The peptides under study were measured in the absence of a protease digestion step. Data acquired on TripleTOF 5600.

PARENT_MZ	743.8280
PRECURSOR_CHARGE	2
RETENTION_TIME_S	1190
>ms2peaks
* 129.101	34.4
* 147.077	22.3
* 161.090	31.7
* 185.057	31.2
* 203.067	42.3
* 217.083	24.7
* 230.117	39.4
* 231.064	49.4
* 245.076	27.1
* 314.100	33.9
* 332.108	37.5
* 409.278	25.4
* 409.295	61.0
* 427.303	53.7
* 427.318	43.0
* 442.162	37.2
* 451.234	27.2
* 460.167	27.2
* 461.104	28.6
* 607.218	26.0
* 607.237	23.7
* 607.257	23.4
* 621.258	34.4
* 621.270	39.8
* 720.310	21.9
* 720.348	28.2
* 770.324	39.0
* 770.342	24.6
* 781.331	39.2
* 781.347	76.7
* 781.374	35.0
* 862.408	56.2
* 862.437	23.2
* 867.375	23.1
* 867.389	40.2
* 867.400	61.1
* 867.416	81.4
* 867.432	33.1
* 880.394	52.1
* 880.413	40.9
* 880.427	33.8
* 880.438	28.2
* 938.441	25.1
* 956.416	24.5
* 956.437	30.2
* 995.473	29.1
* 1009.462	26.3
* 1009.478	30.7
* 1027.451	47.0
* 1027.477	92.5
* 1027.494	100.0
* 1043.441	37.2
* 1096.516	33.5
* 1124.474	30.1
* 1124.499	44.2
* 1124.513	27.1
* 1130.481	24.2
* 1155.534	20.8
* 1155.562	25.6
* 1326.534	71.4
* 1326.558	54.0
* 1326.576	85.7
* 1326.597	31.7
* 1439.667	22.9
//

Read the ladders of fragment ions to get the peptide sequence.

The neutral mass is 1485.641 Da for the 2+ precursor at m/z 743.8280.

y series, read from the C-terminus, beginning at water plus a proton (19.018):
y2 161.090: +142.072 = maybe A + A
y? 781.347: +620.257 = a gap of unknown composition
y? 880.413: +99.066 = V
y? 1027.477: +147.064 = F
y? 1155.534: +128.057 = Q
Gap between the last y ion and the whole peptide (MH+): 331.11 = a gap of unknown composition

The b ladder begins at 1.007 (a proton) and is read from the N-terminus:
b2 231.064: +230.057 = maybe D + D
b3 332.108: +101.044 = T
b4 460.167: +128.059 = Q
b5 607.237: +147.070 = F
b7 862.408: +255.171 = a gap that fits R + V (order open)
b8 1009.478: +147.070 = F
b9 1124.499: +115.021 = D
b11 1326.558: +202.059 = a gap that fits A + M, or C + V, or D + S (order open)
How far from the last b ion to MH+ minus water? 142.08 = maybe A + A

b 862.408 plus y 781.347 differs from the neutral mass plus two protons by 156.10 = R

Result: <230.057>TQFVRFD<202.059><142.072>, incomplete where a mass is shown.

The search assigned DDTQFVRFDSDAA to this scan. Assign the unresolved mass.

The gap of 230.057 is DD, calculated 230.054.
The gap of 202.059 is SD, calculated 202.059.
The gap of 142.072 is AA, calculated 142.074.
The peptide's calculated mass is 1485.637 Da.

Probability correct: 99%
Peak annotations:
| m/z | ion |
|---|---|
| 161.090 | y2 |
| 781.347 | y7 |
| 880.413 | y8 |
| 1027.477 | y9 |
| 1155.534 | y10 |
| 231.064 | b2 |
| 332.108 | b3 |
| 460.167 | b4 |
| 607.237 | b5 |
| 862.408 | b7 |
| 1009.478 | b8 |
| 1124.499 | b9 |
| 1326.558 | b11 |
| 314.100 | b3-H2O |
| 442.162 | b4-H2O |
| 203.067 | a2 |
| 1096.516 | a9 |